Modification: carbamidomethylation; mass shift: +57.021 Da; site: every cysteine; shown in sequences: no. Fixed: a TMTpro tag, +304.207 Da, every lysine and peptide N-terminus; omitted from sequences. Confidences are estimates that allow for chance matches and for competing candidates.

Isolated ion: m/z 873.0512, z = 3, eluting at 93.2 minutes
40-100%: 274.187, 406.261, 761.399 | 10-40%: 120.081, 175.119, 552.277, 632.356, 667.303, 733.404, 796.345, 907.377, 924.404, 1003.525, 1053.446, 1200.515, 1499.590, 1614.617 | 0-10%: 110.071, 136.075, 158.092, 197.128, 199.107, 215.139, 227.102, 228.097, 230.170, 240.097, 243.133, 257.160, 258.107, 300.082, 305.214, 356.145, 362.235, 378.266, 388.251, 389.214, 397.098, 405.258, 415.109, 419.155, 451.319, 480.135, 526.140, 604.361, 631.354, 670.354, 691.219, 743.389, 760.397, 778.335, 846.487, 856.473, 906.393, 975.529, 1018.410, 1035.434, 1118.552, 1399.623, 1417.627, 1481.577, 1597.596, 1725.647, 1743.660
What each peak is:
* 120.081 = imm F
* 136.075 = imm Y
* 158.092 = y1-NH3
* 175.119 = y1
* 199.107 = int. PE-CO
* 215.139 = int. EL-CO
* 227.102 = int. PE
* 240.097 = int. EQ-H2O
* 243.133 = int. EL
* 257.160 = y2-NH3
* 258.107 = int. EQ
* 274.187 = y2
* 300.082 = int. DDS(-h2o)
* 305.214 = whole tag
* 356.145 = int. PEE
* 378.266 = a1
* 389.214 = y3
* 406.261 = b1
* 415.109 = int. DDS(-h2o)D
* 552.277 = y4
* 604.361 = a3
* 632.356 = b3
* 667.303 = y5
* 733.404 = a4
* 743.389 = b4-H2O
* 761.399 = b4
* 778.335 = y6-H2O
* 796.345 = y6
* 856.473 = b5-H2O
* 906.393 = y7-H2O
* 907.377 = y7-NH3
* 924.404 = y7
* 975.529 = a6
* 1003.525 = b6
* 1035.434 = y8-H2O
* 1053.446 = y8
* 1118.552 = b7
* 1200.515 = y9
* 1399.623 = b10-H2O
* 1417.627 = b10
* 1481.577 = y12-H2O
* 1499.590 = y12
* 1597.596 = y13-NH3
* 1614.617 = y13
* 1725.647 = y14-H2O
* 1743.660 = y14
Proposed peptide: TPEELEDDS(-h2o)DFEQEDYDVR
Probability: 75%
Also possible: TPEELEDD(-h2o)SDFEQEDYDVR - 5%; TPEELEDDSD(-h2o)FEQEDYDVR - 5%
Protein match: Catenin alpha-2 (Ctnna2, A0ABK0LFY4); Protein positions: 645-663; Protein's organism: Rattus norvegicus

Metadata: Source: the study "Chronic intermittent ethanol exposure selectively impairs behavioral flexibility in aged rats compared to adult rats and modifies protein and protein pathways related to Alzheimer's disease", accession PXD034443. The sample originates from Rattus norvegicus. Proteolytic enzyme: trypsin. Instrument used: Q Exactive HF.